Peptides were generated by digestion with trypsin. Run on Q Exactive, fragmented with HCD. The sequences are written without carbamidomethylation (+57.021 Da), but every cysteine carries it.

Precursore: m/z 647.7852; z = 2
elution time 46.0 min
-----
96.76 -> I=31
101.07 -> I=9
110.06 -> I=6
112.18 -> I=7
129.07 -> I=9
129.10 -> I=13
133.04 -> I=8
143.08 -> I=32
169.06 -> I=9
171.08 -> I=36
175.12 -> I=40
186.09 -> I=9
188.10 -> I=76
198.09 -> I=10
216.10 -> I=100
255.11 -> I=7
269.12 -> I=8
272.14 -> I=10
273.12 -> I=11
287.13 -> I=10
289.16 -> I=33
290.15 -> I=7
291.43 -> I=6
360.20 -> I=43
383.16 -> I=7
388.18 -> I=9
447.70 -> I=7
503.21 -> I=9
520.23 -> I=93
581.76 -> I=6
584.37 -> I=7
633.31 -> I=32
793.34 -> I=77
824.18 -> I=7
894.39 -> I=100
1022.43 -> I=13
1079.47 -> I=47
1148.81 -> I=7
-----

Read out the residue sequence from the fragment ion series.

Converting the precursor at m/z 647.7852 (2+) to neutral mass gives 1293.556 Da.

Beginning at water plus a proton (19.018), read the y ions from the C-terminus:
y1 175.12: +156.10 = R
y2 289.16: +114.04 = N
y3 360.20: +71.04 = A
y4 520.23: +160.03 = C(+57.02)
y5 633.31: +113.08 = L/I
y6 793.34: +160.03 = C(+57.02)
y7 894.39: +101.05 = T
y8 1022.43: +128.04 = Q
The whole peptide (MH+) lies 272.13 above the last y ion, matching a gap, left open

b fragments, read from the N-terminus, starting with one proton (1.007):
b2 216.10: +215.09 = a gap consistent with N + T, or Q + S
b3 273.12: +57.02 = G

Combined: <gap 215.09>GQTCLCANR. These steps give only the mass of each gap. Any L could be I.

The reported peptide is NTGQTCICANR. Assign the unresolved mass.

215.09 Da is NT, whose residues add up to 215.091.
The peptide's calculated mass is 1293.555 Da.

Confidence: 99%
Identified fragments: {"y1 +R": 175.12, "y2 +N": 289.16, "y3 +A": 360.20, "y4 +C": 520.23, "y5 +I": 633.31, "y6 +C": 793.34, "y7 +T": 894.39, "y7^2+": 447.70, "y8 +Q": 1022.43, "y9 +G": 1079.47, "b2 +NT": 216.10, "b3 +G": 273.12, "y2-17": 272.14, "y4-17": 503.21, "y10-18^2+": 581.76, "b2-18": 198.09, "b3-18": 255.11, "b4-18": 383.16, "a2": 188.10, "internal-GQ": 186.09, "internal-TGQ-18": 269.12, "internal-TGQ": 287.13, "immonium Q": 101.07, "immonium C(cam)": 133.04}